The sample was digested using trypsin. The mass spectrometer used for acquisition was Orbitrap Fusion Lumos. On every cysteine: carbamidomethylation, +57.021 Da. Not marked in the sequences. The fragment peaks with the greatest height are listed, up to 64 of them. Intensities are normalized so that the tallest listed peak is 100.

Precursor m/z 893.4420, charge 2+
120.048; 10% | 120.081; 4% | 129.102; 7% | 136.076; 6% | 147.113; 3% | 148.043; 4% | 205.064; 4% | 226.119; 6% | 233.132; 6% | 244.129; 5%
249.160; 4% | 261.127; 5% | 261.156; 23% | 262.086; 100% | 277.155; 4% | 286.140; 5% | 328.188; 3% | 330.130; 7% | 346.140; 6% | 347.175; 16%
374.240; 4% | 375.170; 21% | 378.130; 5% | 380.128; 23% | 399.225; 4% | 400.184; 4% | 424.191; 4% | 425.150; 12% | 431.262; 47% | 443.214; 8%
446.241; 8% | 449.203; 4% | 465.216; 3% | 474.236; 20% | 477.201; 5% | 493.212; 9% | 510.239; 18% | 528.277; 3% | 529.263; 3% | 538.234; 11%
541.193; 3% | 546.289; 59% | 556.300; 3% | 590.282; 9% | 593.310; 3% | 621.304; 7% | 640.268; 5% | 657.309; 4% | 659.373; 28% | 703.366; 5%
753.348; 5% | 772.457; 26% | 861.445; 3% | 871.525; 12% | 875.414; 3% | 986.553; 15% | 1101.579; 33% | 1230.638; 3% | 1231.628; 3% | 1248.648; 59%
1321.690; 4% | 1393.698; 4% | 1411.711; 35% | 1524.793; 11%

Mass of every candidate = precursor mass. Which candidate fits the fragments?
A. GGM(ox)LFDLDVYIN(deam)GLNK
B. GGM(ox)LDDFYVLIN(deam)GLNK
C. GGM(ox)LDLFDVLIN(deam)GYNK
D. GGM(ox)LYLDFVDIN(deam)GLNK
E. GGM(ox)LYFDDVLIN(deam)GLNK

The answer is E. b and y ions matched in the spectrum: 10 for A, 12 for B, 6 for C, 12 for D and 16 for E.

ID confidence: 99%
Fragment matches: y1 at 147.113; y2 at 261.156; y3 at 374.240; y4 at 431.262; y5 at 546.289; y6 at 659.373; y7 at 772.457; y8 at 871.525; y9 at 986.553; y10 at 1101.579; y11 at 1248.648; y12 at 1411.711; y13 at 1524.793; b3 at 262.086; b4 at 375.170; b5 at 538.234; y1-H2O at 129.102; y2-NH3 at 244.129; y5-NH3 at 529.263; y11-H2O at 1230.638; y11-NH3 at 1231.628; y12-H2O at 1393.698; b5-CH4SO at 474.236; b6-CH4SO at 621.304; a4 at 347.175; a5 at 510.239; p-CH4SO^2 at 861.445; internal-GM(ox) at 205.064; internal-M(ox)L-CO at 233.132; internal-LY-CO at 249.160; internal-M(ox)L at 261.127; internal-LY at 277.155; internal-IN(deam)G at 286.140; internal-DVL at 328.188; internal-DDV at 330.130; internal-FDD at 378.130; internal-LIN(deam)G at 399.225; internal-N(deam)GLN at 400.184; internal-M(ox)LY at 424.191; internal-DDVL at 443.214; internal-FDDV at 477.201; internal-YFDD at 541.193; imm. F at 120.081; imm. Y at 136.076